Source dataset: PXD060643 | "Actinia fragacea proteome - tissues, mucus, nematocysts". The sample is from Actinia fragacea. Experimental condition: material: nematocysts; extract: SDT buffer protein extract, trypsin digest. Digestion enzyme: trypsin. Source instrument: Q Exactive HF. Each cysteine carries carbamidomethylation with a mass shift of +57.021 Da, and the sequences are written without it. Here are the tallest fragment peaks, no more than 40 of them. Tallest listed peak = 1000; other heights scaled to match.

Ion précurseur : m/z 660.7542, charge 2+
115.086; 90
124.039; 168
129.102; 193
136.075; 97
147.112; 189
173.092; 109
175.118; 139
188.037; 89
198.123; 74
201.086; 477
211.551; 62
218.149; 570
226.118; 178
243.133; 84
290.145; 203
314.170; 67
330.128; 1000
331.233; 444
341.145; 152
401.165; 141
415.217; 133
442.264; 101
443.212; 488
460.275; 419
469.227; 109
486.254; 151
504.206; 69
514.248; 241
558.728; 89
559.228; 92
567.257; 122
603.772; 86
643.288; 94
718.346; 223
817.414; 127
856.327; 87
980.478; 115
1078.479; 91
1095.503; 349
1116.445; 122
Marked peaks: y1+ (147.112), y4+ (567.257), y6+ (856.327), y8+ (1116.445), y8++ (558.728), y1-H2O+ (129.102), imm Y (136.075), y8++ 13C (559.228)
Possible sequences:
1. GM(+15.99)PYCEPCYK, very likely
PTMs: oxidation on M2
Elemental formula: C56H81N13O18S3
Calculated monoisotopic mass: 1319.4985 Da
Mass error: -3.5 ppm
Matched intensity: 13%
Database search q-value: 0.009
Protein: PDZ and LIM domain protein 5-like isoform X2 (LOC116308055, A0A6P8J3P7)
Order taken from the database: G1-M2, P3-Y4, C5-E6, P7-Y9